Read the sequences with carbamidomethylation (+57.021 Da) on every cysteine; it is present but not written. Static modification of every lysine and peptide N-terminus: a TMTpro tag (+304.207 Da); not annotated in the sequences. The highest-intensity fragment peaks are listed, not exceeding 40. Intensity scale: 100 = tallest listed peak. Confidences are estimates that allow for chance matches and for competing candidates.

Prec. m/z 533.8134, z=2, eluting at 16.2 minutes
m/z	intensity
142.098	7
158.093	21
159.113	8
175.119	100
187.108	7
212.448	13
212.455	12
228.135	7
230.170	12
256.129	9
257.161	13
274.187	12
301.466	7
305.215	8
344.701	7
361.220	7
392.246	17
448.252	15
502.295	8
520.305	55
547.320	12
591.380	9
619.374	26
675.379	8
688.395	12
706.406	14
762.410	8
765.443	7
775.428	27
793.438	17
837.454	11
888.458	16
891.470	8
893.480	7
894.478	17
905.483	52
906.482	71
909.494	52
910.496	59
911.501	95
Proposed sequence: SQVSSVR (high)
Formula: C38[13C]7H80N12[15N]2O15
Calculated monoisotopic mass: 1065.6103 Da
Mass error: +1.8 ppm
Intensity explained: 47%
Backbone bonds with an ion: 6 of 6
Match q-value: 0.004
From protein: Symplekin (Sympk, Q80X82)
Position in protein: 292-298
Observed mass: 1065.612 Da
Peak labels:
142.098	7	unassigned
158.093	21	y1-17
159.113	8	int(VS-28)
175.119	100	y1
187.108	7	int(VS)
212.448	13	unassigned
212.455	12	unassigned
228.135	7	int(QV)
230.170	12	unassigned
256.129	9	unassigned
257.161	13	y2-17
274.187	12	y2
301.466	7	unassigned
305.215	8	intact tag
344.701	7	unassigned
361.220	7	y3
392.246	17	b1
448.252	15	y4
502.295	8	b2-18
520.305	55	b2
547.320	12	y5
591.380	9	a3
619.374	26	b3
675.379	8	y6
688.395	12	b4-18
706.406	14	b4
762.410	8	unassigned
765.443	7	a5
775.428	27	b5-18
793.438	17	b5
837.454	11	unassigned
888.458	16	unassigned
891.470	8	unassigned
893.480	7	unassigned
894.478	17	unassigned
905.483	52	unassigned
906.482	71	unassigned
909.494	52	unassigned
910.496	59	unassigned
911.501	95	unassigned

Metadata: Origin (species): Mus musculus. Conditions of this sample: run type: fraction series; material: leukemia cells from xenograft; health: CRLF2-rearranged Ph-like B-cell acute lymphoblastic leukemia; treatment: ruxolitinib in vivo; extract: TiO2 phosphopeptide enrichment; mixed channels: ruxolitinib 0, 3, 7, 28, 56 days in two xenograft models; fraction: 13. Digested with trypsin. The spectra come from Q Exactive HF, and fragmentation was by HCD.